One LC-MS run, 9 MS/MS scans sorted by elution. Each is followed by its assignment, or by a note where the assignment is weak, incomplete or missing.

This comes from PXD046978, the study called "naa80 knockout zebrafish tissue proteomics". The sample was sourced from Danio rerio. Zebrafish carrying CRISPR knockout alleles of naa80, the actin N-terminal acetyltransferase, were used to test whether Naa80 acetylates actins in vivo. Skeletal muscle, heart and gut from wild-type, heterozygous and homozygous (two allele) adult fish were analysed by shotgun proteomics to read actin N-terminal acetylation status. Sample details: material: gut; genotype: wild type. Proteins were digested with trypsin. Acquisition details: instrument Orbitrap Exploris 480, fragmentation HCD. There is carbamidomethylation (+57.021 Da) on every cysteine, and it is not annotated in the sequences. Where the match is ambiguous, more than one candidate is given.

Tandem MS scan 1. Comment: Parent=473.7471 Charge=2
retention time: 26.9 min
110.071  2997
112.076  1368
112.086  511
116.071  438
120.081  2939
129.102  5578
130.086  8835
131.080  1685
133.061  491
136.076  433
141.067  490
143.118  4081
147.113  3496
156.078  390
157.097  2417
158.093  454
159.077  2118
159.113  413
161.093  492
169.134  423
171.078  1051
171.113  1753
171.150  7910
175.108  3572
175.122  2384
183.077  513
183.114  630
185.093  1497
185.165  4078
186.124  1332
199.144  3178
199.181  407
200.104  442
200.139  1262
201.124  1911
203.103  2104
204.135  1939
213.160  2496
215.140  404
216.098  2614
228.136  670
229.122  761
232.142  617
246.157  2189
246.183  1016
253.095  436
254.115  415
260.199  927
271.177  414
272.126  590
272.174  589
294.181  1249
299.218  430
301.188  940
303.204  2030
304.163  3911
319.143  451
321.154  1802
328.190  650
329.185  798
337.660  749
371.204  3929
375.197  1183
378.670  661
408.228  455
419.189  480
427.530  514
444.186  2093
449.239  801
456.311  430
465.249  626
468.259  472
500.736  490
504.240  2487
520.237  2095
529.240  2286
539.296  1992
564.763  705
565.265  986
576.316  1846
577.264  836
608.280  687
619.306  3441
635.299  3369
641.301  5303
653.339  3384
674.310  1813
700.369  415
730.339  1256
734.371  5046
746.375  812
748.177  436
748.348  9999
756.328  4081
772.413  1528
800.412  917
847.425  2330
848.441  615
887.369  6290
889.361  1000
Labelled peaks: {"112.086": "Imm-R-NH3", "158.093": "y1-NH3", "171.150": "a2", "175.122": "y1", "199.144": "b2", "304.163": "y2", "328.190": "b3", "419.189": "y3", "520.237": "y4", "619.306": "y5", "730.339": "y6-H2O", "748.348": "y6", "847.425": "y7"}
Suggested sequence: VVEVTDER
How sure: 0.99
Intensity explained: 21%

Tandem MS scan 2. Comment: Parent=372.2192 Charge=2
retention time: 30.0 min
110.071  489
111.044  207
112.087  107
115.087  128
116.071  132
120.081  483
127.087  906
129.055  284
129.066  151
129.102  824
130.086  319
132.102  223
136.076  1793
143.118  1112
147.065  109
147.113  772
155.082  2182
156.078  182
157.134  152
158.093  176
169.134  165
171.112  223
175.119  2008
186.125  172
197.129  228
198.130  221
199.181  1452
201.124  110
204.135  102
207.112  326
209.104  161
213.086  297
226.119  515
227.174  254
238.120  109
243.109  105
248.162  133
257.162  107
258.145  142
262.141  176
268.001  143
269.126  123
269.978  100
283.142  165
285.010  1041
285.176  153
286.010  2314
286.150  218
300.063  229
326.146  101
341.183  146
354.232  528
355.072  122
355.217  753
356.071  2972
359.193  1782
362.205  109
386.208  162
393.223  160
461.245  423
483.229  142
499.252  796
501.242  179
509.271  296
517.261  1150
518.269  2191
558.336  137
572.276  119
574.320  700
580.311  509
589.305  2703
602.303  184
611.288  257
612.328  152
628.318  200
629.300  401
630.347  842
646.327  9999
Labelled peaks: {"129.102": "y1-H2O", "130.086": "y1-NH3", "147.113": "y1", "199.181": "a2", "227.174": "b2", "262.141": "y2", "341.183": "y3-H2O", "359.193": "y3", "499.252": "y5-H2O", "517.261": "y5", "612.328": "y6-H2O", "630.347": "y6"}
Suggested sequence: LLGTPDK
How sure: 0.98
Intensity explained: 17%

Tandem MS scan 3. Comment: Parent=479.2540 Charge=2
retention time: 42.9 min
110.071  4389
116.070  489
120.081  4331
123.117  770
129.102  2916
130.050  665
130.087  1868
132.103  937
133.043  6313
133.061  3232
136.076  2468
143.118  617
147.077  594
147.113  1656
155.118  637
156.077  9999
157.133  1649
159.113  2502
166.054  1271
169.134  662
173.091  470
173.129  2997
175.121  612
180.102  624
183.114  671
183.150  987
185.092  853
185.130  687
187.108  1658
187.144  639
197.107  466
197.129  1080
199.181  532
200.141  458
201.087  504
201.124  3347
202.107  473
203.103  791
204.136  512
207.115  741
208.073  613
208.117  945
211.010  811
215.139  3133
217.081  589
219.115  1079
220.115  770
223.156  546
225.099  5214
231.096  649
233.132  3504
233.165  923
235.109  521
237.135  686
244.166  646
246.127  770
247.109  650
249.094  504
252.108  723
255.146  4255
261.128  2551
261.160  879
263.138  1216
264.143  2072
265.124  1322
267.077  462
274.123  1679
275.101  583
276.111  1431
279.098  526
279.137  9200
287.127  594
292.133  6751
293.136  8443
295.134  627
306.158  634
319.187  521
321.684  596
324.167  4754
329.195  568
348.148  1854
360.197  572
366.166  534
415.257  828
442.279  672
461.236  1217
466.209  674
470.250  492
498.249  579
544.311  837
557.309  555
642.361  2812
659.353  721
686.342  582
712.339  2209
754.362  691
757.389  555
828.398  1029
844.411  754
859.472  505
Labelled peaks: {"173.129": "a2", "175.121": "y1", "183.114": "b2-H2O", "201.124": "b2", "244.166": "a3", "329.195": "y3", "442.279": "y4", "470.250": "precursor-H2O²⁺", "557.309": "y5", "686.342": "y6", "757.389": "y7", "844.411": "y8"}
Suggested sequence: LSAEDIPGR
How sure: 0.90
Intensity explained: 8%

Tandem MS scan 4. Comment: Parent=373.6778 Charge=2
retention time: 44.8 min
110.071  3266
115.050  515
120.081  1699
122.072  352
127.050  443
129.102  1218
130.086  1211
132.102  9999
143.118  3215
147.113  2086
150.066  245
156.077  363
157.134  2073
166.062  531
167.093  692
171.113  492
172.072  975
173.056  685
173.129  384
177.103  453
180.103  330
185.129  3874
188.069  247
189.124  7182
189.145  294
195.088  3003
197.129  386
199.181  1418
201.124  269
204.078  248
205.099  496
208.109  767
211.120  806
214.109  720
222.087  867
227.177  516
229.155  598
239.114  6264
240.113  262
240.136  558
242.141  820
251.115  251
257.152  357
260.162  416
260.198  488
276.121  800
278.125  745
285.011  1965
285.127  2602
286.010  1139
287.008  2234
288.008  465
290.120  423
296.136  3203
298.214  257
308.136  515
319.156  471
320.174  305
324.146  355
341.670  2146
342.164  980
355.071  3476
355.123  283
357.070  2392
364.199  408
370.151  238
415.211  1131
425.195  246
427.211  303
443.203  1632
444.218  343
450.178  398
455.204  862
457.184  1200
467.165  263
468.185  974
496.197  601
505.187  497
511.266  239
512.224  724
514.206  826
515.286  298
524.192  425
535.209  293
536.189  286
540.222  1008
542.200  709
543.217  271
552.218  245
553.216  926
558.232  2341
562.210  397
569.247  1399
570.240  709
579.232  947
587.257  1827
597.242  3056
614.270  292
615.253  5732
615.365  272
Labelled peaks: {"110.071": "Imm-H", "120.081": "Imm-F", "132.102": "y1", "171.113": "y2-H2O", "189.124": "y2", "211.120": "a2", "239.114": "b2", "278.125": "b3-H2O", "296.136": "b3", "415.211": "a4", "425.195": "b4-H2O", "443.203": "b4", "457.184": "internal HGFD", "540.222": "b5-H2O", "558.232": "b5", "587.257": "a6", "597.242": "b6-H2O", "615.253": "b6"}
Suggested sequence: THGFDGL
How sure: 0.90
Intensity explained: 43%

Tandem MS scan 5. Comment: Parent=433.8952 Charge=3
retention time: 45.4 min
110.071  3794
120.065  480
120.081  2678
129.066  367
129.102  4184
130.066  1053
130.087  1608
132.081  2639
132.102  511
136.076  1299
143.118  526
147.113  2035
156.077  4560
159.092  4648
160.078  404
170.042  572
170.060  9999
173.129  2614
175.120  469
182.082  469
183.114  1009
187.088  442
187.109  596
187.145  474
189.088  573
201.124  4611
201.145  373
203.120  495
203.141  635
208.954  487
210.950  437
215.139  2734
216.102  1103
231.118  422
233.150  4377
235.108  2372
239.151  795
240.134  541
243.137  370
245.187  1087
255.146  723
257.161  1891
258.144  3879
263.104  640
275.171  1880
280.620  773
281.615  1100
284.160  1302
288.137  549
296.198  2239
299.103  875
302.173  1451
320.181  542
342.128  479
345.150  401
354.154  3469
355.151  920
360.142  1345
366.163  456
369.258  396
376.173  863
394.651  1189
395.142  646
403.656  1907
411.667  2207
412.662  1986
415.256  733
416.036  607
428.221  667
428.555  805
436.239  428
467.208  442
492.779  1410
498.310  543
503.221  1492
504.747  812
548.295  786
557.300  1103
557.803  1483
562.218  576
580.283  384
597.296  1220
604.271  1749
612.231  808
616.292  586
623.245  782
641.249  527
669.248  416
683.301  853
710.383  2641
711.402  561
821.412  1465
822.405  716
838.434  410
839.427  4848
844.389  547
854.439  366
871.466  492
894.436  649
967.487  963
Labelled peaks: {"129.102": "y1-H2O", "130.087": "y1-NH3", "147.113": "y1", "159.092": "Imm-W", "187.088": "y3-NH3²⁺", "257.161": "y2-H2O", "258.144": "y2-NH3", "275.171": "y2", "288.137": "a2", "428.221": "precursor-NH3³⁺", "428.555": "precursor-NH3³⁺ 13C", "436.239": "y7²⁺", "492.779": "y8²⁺", "504.747": "b8-NH3²⁺", "548.295": "y9-H2O²⁺", "557.300": "y9²⁺", "557.803": "y9²⁺ 13C", "616.292": "y5", "854.439": "y7-NH3", "871.466": "y7"}
Suggested sequence: WELVRPEDQK
How sure: 0.95
Intensity explained: 22%

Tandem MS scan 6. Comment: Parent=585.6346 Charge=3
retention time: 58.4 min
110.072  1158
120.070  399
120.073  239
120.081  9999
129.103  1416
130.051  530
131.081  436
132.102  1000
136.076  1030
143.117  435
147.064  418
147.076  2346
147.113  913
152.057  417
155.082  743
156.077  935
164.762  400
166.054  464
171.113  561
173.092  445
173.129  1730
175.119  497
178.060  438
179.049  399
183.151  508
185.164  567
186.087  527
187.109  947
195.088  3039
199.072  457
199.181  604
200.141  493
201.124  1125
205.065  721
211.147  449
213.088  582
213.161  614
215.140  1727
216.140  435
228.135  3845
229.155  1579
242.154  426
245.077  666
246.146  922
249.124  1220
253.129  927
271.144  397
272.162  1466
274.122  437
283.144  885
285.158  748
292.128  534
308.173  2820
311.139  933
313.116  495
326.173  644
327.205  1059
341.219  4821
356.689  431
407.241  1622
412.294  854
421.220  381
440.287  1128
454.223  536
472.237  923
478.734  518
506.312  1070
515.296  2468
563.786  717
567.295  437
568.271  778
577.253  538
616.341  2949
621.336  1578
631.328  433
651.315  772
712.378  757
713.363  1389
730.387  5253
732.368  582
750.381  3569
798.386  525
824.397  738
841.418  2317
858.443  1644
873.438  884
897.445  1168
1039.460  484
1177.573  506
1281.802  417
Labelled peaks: {"110.072": "Imm-H", "120.081": "Imm-F", "155.082": "internal PG", "185.164": "internal IV-CO", "195.088": "b2", "213.161": "internal IV", "245.077": "internal DE", "272.162": "y3", "308.173": "b3", "356.689": "y7-H2O²⁺", "407.241": "b4", "506.312": "b5", "515.296": "y5", "616.341": "y6", "621.336": "b6", "712.378": "y7-H2O", "713.363": "y7-NH3", "730.387": "y7", "732.368": "b7-H2O", "750.381": "b7", "841.418": "y8-NH3", "858.443": "y8", "897.445": "b8"}
Suggested sequence: GHIVVDEFQNTSRPGV
How sure: 0.99
Intensity explained: 46%

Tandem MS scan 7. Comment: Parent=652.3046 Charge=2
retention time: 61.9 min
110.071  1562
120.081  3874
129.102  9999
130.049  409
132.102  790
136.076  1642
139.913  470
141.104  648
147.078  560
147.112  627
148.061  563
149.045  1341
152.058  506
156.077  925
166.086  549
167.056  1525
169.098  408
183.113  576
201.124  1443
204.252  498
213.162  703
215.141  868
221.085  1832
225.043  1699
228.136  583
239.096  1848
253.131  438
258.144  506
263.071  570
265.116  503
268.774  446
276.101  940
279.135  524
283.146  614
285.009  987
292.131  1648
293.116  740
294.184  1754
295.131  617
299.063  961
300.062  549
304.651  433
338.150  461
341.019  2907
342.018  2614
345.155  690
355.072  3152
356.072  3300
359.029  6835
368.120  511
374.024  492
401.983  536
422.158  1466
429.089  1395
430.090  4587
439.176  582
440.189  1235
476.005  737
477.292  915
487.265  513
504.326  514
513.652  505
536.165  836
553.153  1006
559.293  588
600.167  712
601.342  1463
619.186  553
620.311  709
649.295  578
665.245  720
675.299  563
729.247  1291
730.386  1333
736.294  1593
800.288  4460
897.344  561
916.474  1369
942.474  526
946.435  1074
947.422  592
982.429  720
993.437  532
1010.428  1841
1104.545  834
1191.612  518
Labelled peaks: {"110.071": "Imm-H", "120.081": "Imm-F", "166.086": "y1", "263.071": "b2", "294.184": "y2", "504.326": "y4", "620.311": "precursor-CH4SO²⁺", "729.247": "b6", "736.294": "b7-CH4SO", "800.288": "b7", "897.344": "b8", "942.474": "y8", "946.435": "b9-CH4SO", "982.429": "a9", "1010.428": "b9"}
Suggested sequence: DM(+15.99)VHDDAPLKF
How sure: 0.80

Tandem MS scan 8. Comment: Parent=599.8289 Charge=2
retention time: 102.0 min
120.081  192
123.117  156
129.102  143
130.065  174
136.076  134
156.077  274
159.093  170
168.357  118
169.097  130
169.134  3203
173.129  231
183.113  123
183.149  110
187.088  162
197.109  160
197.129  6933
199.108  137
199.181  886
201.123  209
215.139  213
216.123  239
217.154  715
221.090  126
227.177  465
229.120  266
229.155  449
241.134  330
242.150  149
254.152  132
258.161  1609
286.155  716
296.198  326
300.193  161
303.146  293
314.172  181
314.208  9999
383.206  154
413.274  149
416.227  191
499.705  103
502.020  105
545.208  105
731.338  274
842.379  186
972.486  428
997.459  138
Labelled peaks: {"120.081": "Imm-F", "156.077": "y1", "199.181": "a2", "227.177": "b2", "303.146": "y2", "416.227": "y3", "731.338": "y6", "842.379": "y7-NH3", "972.486": "y8"}
Suggested sequence: IIIQDEALFH
How sure: 0.80

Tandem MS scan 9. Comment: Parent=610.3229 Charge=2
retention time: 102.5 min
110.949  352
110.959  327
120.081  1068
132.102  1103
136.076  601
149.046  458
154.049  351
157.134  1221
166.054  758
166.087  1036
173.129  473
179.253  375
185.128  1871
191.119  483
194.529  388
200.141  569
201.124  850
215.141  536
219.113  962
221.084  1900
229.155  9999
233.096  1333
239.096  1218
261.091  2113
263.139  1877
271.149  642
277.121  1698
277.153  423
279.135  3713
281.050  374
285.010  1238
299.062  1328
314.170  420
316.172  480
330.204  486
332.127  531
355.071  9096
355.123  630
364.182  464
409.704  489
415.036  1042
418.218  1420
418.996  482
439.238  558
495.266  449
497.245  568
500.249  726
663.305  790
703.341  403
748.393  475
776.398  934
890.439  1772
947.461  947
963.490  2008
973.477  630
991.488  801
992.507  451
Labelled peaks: {"132.102": "y1", "136.076": "Imm-Y", "229.155": "y2", "330.204": "y3", "500.249": "b4", "776.398": "b6", "890.439": "b7", "963.490": "a8", "973.477": "b8-H2O", "991.488": "b8"}
Suggested sequence: RLDDYLNTPL
How sure: 0.99
Intensity explained: 28%